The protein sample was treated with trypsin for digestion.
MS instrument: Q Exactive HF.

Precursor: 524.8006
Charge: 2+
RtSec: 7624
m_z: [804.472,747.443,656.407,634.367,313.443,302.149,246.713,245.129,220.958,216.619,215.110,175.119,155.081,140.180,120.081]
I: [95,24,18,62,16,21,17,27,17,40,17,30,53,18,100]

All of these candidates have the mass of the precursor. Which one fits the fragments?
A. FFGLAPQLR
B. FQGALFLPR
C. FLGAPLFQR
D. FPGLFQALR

Choose D, FPGLFQALR. The counts of b and y ions that match are 1 for A, 1 for B, 1 for C and 6 for D.

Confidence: 99%
Peaks accounted for:
y1: 175.119
y5: 634.367
y6: 747.443
y7: 804.472
b2: 245.129
b3: 302.149
int(PG): 155.081
F immonium: 120.081